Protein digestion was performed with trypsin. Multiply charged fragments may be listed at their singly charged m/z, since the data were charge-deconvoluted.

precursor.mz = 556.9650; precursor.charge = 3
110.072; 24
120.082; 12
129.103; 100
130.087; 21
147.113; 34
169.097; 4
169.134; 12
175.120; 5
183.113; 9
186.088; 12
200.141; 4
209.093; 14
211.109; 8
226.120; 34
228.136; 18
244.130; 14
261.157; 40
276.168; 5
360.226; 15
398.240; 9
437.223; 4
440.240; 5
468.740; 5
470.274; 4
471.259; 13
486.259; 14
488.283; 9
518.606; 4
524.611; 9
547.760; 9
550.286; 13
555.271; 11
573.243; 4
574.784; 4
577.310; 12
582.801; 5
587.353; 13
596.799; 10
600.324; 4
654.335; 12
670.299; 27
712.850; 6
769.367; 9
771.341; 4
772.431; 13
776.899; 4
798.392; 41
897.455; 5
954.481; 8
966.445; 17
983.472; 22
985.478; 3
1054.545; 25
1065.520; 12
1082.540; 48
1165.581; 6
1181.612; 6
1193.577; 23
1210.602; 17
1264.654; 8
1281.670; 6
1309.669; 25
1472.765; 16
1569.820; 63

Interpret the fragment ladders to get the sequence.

With m/z 556.9650 and charge 3+, the precursor has a neutral mass of 1667.873 Da.

Starting from water plus a proton (19.018), the y series reads from the C-terminus:
y1 147.113: +128.095 = K
y2 261.157: +114.044 = N
y3 360.226: +99.069 = V
y4 488.283: +128.057 = Q
y5 587.353: +99.070 = V
y7 772.431: +185.078 = perhaps A + N, or G + Q (order unknown)
y? 1472.765: +700.334 = a stretch that the mass alone does not identify
y? 1569.820: +97.055 = P
Last y -> MH+ (whole peptide): 99.06 = V

b series | from N-terminus | start H+ (1.007):
b? 654.335: +653.328 = a stretch that the mass alone does not identify
b? 769.367: +115.032 = D
b? 897.455: +128.088 = K
b? 954.481: +57.026 = G
b? 1082.540: +128.059 = Q
b? 1181.612: +99.072 = V
b? 1309.669: +128.057 = Q
MH+ less water exceeds the last b ion by 341.20, corresponding to a stretch that the mass alone does not identify

From b 654.335, y 1472.765 and the neutral mass: 457.21 = a stretch that the mass alone does not identify

That gives VP[gap 457.21]DKGQVQVNK; these steps do not settle the rest.

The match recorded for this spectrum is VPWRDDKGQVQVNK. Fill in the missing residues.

WRD accounts for the 457.21 gap (calc. 457.207).
The peptide's calculated mass is 1667.874 Da.

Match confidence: high
What each peak is:
ion	m/z
y1-18	129.103
y1-17	130.087
y1	147.113
a2	169.134
internal GQ	186.088
internal QV-28	200.141
internal QV	228.136
y2-17	244.130
y2	261.157
y3	360.226
internal PWR	440.240
b8-18(2+)	468.740
y4-18	470.274
y4-17	471.259
y4	488.283
internal PWRD	555.271
internal WRDD	573.243
b10-17(2+)	582.801
y5	587.353
b5	654.335
internal PWRDD	670.299
b6	769.367
y7	772.431
y13-17(2+)	776.899
internal PWRDDK	798.392
b7	897.455
b8	954.481
a9	1054.545
b9-17	1065.520
b9	1082.540
b10	1181.612
a11	1281.670
b11	1309.669
y12	1472.765
y13	1569.820